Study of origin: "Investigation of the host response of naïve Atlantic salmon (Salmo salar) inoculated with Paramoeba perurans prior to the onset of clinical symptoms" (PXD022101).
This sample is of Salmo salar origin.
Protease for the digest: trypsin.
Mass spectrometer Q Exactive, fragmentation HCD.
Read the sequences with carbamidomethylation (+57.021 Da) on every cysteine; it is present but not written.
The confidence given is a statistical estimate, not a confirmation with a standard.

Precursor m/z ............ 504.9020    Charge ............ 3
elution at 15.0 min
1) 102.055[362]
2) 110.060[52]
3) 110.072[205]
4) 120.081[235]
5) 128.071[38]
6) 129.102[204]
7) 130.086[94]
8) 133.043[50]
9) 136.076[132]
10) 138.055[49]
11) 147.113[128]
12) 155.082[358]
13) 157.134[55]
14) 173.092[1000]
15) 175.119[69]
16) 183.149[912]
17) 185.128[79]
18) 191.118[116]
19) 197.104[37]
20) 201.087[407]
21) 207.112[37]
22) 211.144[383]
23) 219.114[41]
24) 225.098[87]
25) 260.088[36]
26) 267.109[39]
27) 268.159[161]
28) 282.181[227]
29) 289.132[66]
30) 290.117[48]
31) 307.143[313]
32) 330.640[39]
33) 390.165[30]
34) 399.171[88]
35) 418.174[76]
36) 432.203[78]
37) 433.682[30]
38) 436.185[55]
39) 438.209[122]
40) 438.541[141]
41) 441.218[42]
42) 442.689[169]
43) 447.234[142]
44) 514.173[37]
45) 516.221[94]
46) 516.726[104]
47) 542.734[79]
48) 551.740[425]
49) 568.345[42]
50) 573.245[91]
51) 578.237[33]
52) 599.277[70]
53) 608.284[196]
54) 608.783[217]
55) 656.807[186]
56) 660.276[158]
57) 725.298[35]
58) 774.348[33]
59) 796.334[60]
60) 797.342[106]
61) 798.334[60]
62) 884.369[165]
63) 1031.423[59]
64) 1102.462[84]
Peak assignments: 147.113 -> y(1) +K; 307.143 -> y(2) +C; 436.185 -> y(3) +E; 573.245 -> y(4) +H; 660.276 -> y(5) +S; 330.640 -> y(5)^2; 797.342 -> y(6) +H; 399.171 -> y(6)^2; 884.369 -> y(7) +S; 442.689 -> y(7)^2; 516.221 -> y(8)^2 +F; 1102.462 -> y(9) +A; 551.740 -> y(9)^2; 608.284 -> y(10)^2 +L; 656.807 -> y(11)^2 +P; 438.209 -> y(11)^3; 201.087 -> b(2) +AE; 129.102 -> y(1)-18; 130.086 -> y(1)-17; 289.132 -> y(2)-18; 290.117 -> y(2)-17; 418.174 -> y(3)-18; 390.165 -> y(6)-18^2; 433.682 -> y(7)-18^2; 542.734 -> y(9)-18^2; 599.277 -> y(10)-18^2; 173.092 -> a(2); 157.134 -> int LA-28; 183.149 -> int PL-28; 185.128 -> int LA; 191.118 -> int AF-28; 197.104 -> int SH-28; 211.144 -> int PL; 219.114 -> int AF; 225.098 -> int SH; 267.109 -> int HE; 282.181 -> int PLA; 514.173 -> int SHEC; 102.055 -> Imm-E; 110.072 -> Imm-H; 120.081 -> Imm-F; 133.043 -> Imm-C(cam); 438.541 -> y(11)^3+i; 516.726 -> y(8)^2+i; 608.783 -> y(10)^2+i
Leading candidate: AEPLAFSHSHECK
Certainty: 99%
Modified residues: only the fixed ones
Monoisotopic mass: 1511.6827 Da
Matched intensity: 84%
Measured neutral mass: 1511.684 Da
Order not shown by the fragments: A1-E2